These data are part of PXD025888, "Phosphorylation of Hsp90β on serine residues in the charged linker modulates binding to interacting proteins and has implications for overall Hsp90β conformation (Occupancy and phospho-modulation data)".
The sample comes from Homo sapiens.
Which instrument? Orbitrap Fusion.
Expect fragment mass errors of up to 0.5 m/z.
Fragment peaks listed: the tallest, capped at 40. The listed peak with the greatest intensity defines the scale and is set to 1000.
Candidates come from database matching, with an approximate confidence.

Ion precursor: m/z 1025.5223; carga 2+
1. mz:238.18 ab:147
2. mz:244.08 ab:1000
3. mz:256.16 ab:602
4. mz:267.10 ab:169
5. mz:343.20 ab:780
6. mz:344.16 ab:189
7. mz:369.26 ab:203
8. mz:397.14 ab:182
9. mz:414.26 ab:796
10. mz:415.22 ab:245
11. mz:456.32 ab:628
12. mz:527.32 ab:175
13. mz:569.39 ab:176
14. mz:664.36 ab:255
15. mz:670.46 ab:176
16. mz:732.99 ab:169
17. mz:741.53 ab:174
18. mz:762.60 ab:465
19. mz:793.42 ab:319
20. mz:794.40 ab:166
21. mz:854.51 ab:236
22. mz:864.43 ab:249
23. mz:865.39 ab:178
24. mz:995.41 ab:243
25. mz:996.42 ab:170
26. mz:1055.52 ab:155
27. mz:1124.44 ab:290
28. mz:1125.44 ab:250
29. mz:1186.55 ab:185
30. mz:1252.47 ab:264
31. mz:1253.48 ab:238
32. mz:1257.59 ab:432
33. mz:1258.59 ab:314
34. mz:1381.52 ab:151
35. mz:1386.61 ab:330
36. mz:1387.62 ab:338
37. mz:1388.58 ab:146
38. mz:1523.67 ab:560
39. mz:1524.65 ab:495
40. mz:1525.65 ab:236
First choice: DQVAIHEAMEQQTISITK(+8.01) (99%)
Mods: a heavy SILAC label on K18 | Formula: C80[13C]6H144N22[15N]2O31S | Share of listed intensity explained: 92% | Bond coverage: 15 of 17 | Protein: DNA replication licensing factor MCM6 (MCM6, Q14566) | Measured neutral mass: 2049.030 Da | Stretches of unproven order: D1-Q2, T17-K18
Marked peaks:
1. mz:238.18 ab:147 <y2-H2O+>
2. mz:244.08 ab:1000 <b2+>
3. mz:256.16 ab:602 <y2+>
4. mz:267.10 ab:169 <?>
5. mz:343.20 ab:780 <b3+>
6. mz:344.16 ab:189 <?>
7. mz:369.26 ab:203 <y3+>
8. mz:397.14 ab:182 <b4-NH3+>
9. mz:414.26 ab:796 <b4+>
10. mz:415.22 ab:245 <b4+ isotope>
11. mz:456.32 ab:628 <y4+>
12. mz:527.32 ab:175 <b5+>
13. mz:569.39 ab:176 <y5+>
14. mz:664.36 ab:255 <b6+>
15. mz:670.46 ab:176 <y6+>
16. mz:732.99 ab:169 <?>
17. mz:741.53 ab:174 <b13++>
18. mz:762.60 ab:465 <y13++>
19. mz:793.42 ab:319 <b7+>
20. mz:794.40 ab:166 <b7+ isotope>
21. mz:854.51 ab:236 <y15++>
22. mz:864.43 ab:249 <b8+>
23. mz:865.39 ab:178 <b8+ isotope>
24. mz:995.41 ab:243 <b9+>
25. mz:996.42 ab:170 <b9+ isotope>
26. mz:1055.52 ab:155 <y9+>
27. mz:1124.44 ab:290 <b10+>
28. mz:1125.44 ab:250 <b10+ isotope>
29. mz:1186.55 ab:185 <y10+>
30. mz:1252.47 ab:264 <b11+>
31. mz:1253.48 ab:238 <b11+ isotope>
32. mz:1257.59 ab:432 <y11+>
33. mz:1258.59 ab:314 <y11+ isotope>
34. mz:1381.52 ab:151 <?>
35. mz:1386.61 ab:330 <y12+>
36. mz:1387.62 ab:338 <y12+ isotope>
37. mz:1388.58 ab:146 <?>
38. mz:1523.67 ab:560 <y13+>
39. mz:1524.65 ab:495 <y13+ isotope>
40. mz:1525.65 ab:236 <?>